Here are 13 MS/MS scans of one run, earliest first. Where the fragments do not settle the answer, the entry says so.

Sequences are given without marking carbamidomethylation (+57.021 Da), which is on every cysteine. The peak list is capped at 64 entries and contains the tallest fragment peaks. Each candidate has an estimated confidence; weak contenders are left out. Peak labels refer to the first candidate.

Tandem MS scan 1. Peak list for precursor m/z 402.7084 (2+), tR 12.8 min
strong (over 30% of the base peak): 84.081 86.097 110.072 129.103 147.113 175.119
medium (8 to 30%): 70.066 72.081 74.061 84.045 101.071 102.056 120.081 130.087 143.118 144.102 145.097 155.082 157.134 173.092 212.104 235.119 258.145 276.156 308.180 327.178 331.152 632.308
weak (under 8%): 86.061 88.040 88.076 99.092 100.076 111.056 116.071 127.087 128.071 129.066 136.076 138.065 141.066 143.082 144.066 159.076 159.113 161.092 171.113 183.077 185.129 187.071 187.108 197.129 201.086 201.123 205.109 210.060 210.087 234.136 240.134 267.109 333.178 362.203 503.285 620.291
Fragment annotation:
- a1+, 74.061
- Imm-E-H2O, 84.045
- Imm-K-NH3, 84.081
- Imm-L/I, 86.097
- Imm-E, 102.056
- y1-H2O+, 129.103
- y1-NH3+, 130.087
- a2+, 145.097
- y1+, 147.113
- b2-H2O+, 155.082
- b2+, 173.092
- y2-H2O+, 258.145
- y2+, 276.156
- y4+, 503.285
Candidates:
- TAELNEK (0.70)
Precursor neutral mass: 803.402 Da

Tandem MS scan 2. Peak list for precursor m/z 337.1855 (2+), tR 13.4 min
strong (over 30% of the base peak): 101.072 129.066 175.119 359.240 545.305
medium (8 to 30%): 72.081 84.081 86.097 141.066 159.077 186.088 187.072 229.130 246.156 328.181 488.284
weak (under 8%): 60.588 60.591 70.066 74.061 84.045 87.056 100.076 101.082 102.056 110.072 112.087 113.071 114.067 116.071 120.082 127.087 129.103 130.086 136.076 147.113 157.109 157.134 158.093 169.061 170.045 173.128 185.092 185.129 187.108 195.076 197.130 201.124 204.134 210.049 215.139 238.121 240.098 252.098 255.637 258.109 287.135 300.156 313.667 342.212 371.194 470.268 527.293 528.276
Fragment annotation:
- Imm-E-H2O, 84.045
- Imm-L/I, 86.097
- a2+, 101.072
- Imm-E, 102.056
- Imm-R-NH3, 112.087
- b2+, 129.066
- y1-H2O+, 157.109
- int IA-CO, 157.134
- a3+, 158.093
- int GE-CO, 159.077
- int GE-H2O, 169.061
- y1+, 175.119
- int IA, 185.129
- b3+, 186.088
- int GE, 187.072
- y2-NH3+, 229.130
- int AGE-H2O, 240.098
- y2+, 246.156
- int AGE, 258.109
- int GEI, 300.156
- parent-H2O++, 328.181
- y3-NH3+, 342.212
- y3+, 359.240
- int AGEI, 371.194
- y4-H2O+, 470.268
- y4+, 488.284
- y5-H2O+, 527.293
- y5-NH3+, 528.276
- y5+, 545.305
Candidates:
- GAGEIAR (0.85)
Monoisotopic mass: 672.3555 Da; Precursor mass error: +1.4 ppm; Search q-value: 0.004; Precursor neutral mass: 672.356 Da; Stretches of unproven order: G1-A2

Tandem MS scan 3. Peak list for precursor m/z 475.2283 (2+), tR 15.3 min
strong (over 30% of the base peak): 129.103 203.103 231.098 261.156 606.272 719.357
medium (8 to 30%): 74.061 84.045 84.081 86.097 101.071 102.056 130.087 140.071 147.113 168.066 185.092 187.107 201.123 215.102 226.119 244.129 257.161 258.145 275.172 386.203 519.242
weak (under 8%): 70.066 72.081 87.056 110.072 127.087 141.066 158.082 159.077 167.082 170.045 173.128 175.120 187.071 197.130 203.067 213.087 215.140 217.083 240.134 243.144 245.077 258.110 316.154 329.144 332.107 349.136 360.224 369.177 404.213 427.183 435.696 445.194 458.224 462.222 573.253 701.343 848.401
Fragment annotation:
- a1+, 74.061
- Imm-E-H2O, 84.045
- Imm-K-NH3, 84.081
- Imm-L/I, 86.097
- Imm-Q, 101.071
- Imm-E, 102.056
- y1-H2O+, 129.103
- y1-NH3+, 130.087
- y1+, 147.113
- int LS-CO, 173.128
- int LS, 201.123
- int SD, 203.067
- a2+, 203.103
- b2-H2O+, 213.087
- int DE-CO, 217.083
- b2+, 231.098
- int DE, 245.077
- y2-H2O+, 257.161
- int EQ, 258.110
- y2-NH3+, 258.145
- y2+, 275.172
- int SDE, 332.107
- y3-H2O+, 386.203
- y3+, 404.213
- int ELSD, 445.194
- y4+, 519.242
- y5+, 606.272
- y6-H2O+, 701.343
- y6+, 719.357
- y7+, 848.401
Candidates:
- TELSDEQK (0.99)
Monoisotopic mass: 948.4400 Da; Precursor mass error: +2.1 ppm; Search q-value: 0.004; Precursor neutral mass: 948.442 Da; Stretches of unproven order: none

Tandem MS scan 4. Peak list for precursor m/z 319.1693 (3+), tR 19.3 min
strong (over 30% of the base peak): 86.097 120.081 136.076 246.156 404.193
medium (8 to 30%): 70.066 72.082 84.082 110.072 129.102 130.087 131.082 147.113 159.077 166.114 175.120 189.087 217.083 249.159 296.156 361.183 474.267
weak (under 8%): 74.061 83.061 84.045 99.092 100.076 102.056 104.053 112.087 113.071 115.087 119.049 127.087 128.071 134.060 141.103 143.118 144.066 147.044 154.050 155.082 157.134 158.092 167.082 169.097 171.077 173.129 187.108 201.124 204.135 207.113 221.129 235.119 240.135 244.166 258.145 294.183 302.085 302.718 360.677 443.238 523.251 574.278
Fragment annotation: nothing assigned
Candidates: not identified
Precursor neutral mass: 954.486 Da

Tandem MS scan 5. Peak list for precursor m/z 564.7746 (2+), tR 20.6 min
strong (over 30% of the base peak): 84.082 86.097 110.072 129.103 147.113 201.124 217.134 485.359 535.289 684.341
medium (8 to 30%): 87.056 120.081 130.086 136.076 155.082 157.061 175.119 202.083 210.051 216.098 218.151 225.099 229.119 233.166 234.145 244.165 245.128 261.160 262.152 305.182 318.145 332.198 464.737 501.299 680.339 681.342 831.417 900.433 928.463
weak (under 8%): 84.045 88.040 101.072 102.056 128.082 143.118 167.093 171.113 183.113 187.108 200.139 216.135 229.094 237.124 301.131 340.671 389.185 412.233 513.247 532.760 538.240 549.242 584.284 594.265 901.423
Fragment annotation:
- Imm-K-NH3, 84.082
- Imm-L/I, 86.097
- Imm-N, 87.056
- a1+, 88.040
- Imm-H, 110.072
- y1-H2O+, 129.103
- y1-NH3+, 130.086
- Imm-Y, 136.076
- y1+, 147.113
- y2-H2O+, 200.139
- a2+, 201.124
- y2+, 218.151
- b2+, 229.119
- int PGY, 318.145
- int PGYA, 389.185
- y5+, 535.289
- b5+, 594.265
- y8+, 900.433
Candidates:
- DINNHPGYAK (0.50)
Precursor neutral mass: 1127.535 Da

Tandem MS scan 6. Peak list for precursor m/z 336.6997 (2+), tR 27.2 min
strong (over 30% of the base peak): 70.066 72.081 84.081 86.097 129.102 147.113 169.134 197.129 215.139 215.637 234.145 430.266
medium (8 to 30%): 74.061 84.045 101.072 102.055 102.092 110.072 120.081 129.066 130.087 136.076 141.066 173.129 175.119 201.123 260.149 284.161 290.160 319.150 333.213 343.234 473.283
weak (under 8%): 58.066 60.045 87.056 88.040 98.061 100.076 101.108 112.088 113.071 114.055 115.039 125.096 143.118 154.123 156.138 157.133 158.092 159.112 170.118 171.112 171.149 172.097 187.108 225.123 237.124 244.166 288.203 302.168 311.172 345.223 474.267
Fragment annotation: nothing assigned
Candidates: no confident match
Precursor neutral mass: 671.385 Da

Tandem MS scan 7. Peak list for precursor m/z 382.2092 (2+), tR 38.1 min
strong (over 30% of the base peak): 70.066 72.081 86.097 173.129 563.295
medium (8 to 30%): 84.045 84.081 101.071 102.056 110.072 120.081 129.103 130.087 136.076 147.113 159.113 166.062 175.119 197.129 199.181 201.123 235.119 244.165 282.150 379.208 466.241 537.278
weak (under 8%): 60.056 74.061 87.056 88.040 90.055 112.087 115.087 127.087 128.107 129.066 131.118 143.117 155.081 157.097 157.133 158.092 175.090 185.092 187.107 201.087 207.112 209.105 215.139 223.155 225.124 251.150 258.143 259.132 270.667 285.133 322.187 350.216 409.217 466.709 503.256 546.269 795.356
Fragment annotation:
- Imm-P, 70.066
- Imm-V, 72.081
- a1+, 74.061
- Imm-R-NH3, 112.087
- Imm-F, 120.081
- y1-NH3+, 158.092
- a2+, 173.129
- y1+, 175.119
- b2+, 201.123
- y5++, 282.150
- y2+, 322.187
- y3+, 379.208
- y4+, 466.241
- y5-NH3+, 546.269
- y5+, 563.295
Candidates:
- TVPSGFR (0.85)
Monoisotopic mass: 762.4024 Da; Precursor mass error: +1.8 ppm; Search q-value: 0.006; Precursor neutral mass: 762.404 Da; Stretches of unproven order: T1-V2

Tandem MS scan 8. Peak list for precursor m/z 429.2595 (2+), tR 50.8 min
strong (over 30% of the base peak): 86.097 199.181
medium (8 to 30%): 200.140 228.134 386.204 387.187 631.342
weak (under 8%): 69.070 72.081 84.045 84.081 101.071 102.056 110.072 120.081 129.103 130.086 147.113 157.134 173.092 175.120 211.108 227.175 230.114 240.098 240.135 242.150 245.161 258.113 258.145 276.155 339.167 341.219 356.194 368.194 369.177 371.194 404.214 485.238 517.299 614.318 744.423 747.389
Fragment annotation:
- Imm-E-H2O, 84.045
- Imm-K-NH3, 84.081
- Imm-L/I, 86.097
- Imm-Q, 101.071
- Imm-E, 102.056
- y1-H2O+, 129.103
- y1-NH3+, 130.086
- y1+, 147.113
- a2+, 199.181
- int IN-CO, 200.140
- b2+, 227.175
- int IN, 228.134
- int IQ, 242.150
- y2-H2O+, 258.145
- y2+, 276.155
- b3+, 341.219
- int NIQ, 356.194
- int IQE, 371.194
- y3-H2O+, 386.204
- y3-NH3+, 387.187
- y3+, 404.214
- int NIQE, 485.238
- y4+, 517.299
- y5-NH3+, 614.318
- y5+, 631.342
- y6+, 744.423
Candidates:
- LINIQEK (0.95)
Monoisotopic mass: 856.5018 Da; Precursor mass error: +3.1 ppm; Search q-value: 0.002; Precursor neutral mass: 856.504 Da; Stretches of unproven order: none

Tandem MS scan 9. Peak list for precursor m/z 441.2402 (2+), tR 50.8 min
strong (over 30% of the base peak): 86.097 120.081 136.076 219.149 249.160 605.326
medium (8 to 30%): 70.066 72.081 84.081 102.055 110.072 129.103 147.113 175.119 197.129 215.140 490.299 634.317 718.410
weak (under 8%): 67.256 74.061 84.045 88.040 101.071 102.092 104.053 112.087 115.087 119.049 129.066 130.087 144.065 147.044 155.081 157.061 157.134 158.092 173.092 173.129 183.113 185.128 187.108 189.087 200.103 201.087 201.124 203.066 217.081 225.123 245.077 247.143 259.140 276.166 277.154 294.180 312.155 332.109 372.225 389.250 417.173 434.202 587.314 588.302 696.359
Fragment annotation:
- Imm-T, 74.061
- Imm-L/I, 86.097
- Imm-D, 88.040
- Imm-R-NH3, 112.087
- Imm-Y, 136.076
- y1-NH3+, 158.092
- y1+, 175.119
- int DT-CO, 189.087
- int TL-H2O, 197.129
- int TL, 215.140
- int DT, 217.081
- a2+, 249.160
- y2+, 276.166
- b2+, 277.154
- y3-NH3+, 372.225
- y3+, 389.250
- y4+, 490.299
- y5-H2O+, 587.314
- b5-H2O+, 588.302
- y5+, 605.326
- y6+, 718.410
Candidates:
- YIDTLTR (0.98)
Monoisotopic mass: 880.4654 Da; Precursor mass error: +0.5 ppm; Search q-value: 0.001; Precursor neutral mass: 880.466 Da; Stretches of unproven order: none

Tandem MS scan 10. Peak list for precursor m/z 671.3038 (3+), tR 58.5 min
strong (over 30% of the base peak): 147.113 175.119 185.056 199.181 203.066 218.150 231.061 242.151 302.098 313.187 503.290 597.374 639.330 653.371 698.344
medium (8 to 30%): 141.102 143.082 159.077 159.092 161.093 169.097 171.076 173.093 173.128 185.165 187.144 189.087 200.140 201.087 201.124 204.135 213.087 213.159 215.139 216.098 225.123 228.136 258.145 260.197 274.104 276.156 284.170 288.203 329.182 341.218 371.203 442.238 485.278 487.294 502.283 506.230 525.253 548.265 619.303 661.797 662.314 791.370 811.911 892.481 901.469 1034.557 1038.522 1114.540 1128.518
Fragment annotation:
- y1+, 147.113
- Imm-W, 159.092
- y2-H2O+, 200.140
- y2-NH3+, 201.124
- a2+, 203.066
- y2+, 218.150
- b2+, 231.061
- a3+, 274.104
- b3+, 302.098
- int AQL, 313.187
- y3-H2O+, 329.182
- y8-H2O++, 442.238
- y12++, 698.344
- y13++, 791.370
- y8+, 901.469
- y9+, 1038.522
Candidates:
- DDAEWGHYHNQAQLEAK (0.95)
Monoisotopic mass: 2010.8820 Da; Precursor mass error: +3.8 ppm; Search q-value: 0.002; Precursor neutral mass: 2010.890 Da; Stretches of unproven order: G6-Y8, N10-E15

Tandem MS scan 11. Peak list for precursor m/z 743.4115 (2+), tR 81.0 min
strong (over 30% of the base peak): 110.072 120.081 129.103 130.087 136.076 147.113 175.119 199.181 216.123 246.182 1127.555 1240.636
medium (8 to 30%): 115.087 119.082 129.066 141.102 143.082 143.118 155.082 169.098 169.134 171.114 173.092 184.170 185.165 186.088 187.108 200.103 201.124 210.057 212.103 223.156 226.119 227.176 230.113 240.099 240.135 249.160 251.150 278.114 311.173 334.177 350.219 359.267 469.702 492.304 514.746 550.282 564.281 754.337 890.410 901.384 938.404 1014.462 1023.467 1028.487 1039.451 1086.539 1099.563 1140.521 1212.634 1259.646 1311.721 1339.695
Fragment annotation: nothing assigned
Candidates: unassigned
Precursor neutral mass: 1484.808 Da

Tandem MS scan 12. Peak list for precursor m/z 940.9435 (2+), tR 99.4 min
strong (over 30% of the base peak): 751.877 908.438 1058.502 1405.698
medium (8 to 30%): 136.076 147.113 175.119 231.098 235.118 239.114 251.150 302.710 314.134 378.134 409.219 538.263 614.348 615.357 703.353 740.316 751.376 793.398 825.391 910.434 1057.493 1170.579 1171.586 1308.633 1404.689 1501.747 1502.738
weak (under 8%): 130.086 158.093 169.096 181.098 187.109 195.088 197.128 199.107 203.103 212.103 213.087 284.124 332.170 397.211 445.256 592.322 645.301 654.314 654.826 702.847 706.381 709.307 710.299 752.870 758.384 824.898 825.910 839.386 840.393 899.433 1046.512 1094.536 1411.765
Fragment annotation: nothing assigned
Candidates: unidentified
Precursor neutral mass: 1879.872 Da
A peptide near this m/z would explain some peaks: TEM[Oxidation]PPHLFAVSDEAYR (2+, m/z 939.94): y1+ 175.119, b2+ 231.098, b3+ 378.134, y3+ 409.219, y4+ 538.263, y6+ 740.316, y7+ 839.386, y9+ 1057.493, y10+ 1170.579, y12+ 1404.689, y13+ 1501.747

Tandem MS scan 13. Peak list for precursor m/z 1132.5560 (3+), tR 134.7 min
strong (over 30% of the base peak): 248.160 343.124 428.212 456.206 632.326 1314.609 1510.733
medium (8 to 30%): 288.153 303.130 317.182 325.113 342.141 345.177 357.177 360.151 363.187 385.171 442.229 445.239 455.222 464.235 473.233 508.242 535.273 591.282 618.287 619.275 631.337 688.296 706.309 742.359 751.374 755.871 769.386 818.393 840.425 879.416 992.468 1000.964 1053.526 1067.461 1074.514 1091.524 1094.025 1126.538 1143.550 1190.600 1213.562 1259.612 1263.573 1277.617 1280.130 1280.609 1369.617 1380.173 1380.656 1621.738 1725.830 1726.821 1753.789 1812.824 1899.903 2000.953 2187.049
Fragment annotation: nothing assigned
Candidates: unknown
Precursor neutral mass: 3394.646 Da

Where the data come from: Species in the dataset: Caenorhabditis elegans and Homo sapiens. The digest was prepared with trypsin. Instrument and fragmentation method: Q Exactive HF, HCD.